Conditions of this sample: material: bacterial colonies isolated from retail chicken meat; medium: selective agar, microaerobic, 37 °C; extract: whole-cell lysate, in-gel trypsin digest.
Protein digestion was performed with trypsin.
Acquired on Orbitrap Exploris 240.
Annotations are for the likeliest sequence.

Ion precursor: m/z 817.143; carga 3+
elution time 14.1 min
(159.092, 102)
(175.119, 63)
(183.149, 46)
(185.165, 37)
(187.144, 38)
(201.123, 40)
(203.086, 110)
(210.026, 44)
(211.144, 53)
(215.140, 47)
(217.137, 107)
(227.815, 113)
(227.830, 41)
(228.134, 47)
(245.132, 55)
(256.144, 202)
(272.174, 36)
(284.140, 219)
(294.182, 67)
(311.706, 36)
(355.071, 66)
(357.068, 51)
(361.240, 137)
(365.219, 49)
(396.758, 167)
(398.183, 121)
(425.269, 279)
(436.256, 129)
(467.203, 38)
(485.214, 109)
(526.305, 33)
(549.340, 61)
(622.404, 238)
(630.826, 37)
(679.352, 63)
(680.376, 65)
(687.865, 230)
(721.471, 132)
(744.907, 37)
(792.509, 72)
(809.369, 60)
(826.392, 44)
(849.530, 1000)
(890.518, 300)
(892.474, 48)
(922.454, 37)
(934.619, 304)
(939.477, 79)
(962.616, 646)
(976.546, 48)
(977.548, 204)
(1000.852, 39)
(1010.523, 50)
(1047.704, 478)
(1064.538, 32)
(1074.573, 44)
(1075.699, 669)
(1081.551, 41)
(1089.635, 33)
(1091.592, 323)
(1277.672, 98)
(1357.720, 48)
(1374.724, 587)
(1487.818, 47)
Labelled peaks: y2+ +FK (294.182), y3+ +A (365.219), y4+ +A (436.256), y5+ +I (549.340), y6+ +M (680.376), y8+ +PL (890.518), y9+ +S (977.548), y10+ +N (1091.592), y11+ +W (1277.672), y12+ +P (1374.724), y12++ (687.865), y13+ +L (1487.818), b6+ (622.404), b6++ (311.706), b7+ +V (721.471), b7++ (361.240), b8+ +A (792.509), b8++ (396.758), b9+ +G (849.530), b9++ (425.269), b10+ +I (962.616), b11+ +L (1075.699), y10-NH3+ (1074.573), y11-NH3++ (630.826), y12-NH3++ (679.352), a10+ (934.619), a11+ (1047.704), int(PL-CO) (183.149), int(PL) (211.144), int(LM-CO) (217.137), int(VAG) (228.134), int(LM) (245.132), int(PW-CO) (256.144), int(PW) (284.140), int(PWN) (398.183), int(PWNS) (485.214), int(PLMIA) (526.305), imm. W (159.092)
Rank 1: RVPLGVVAGILPWNSPLMIAAFK (99%)
Calculated monoisotopic mass: 2448.4079 Da; Share of listed intensity explained: 85%; Backbone bonds with an ion: 15 of 22; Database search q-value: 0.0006; Neutral mass: 2448.407 Da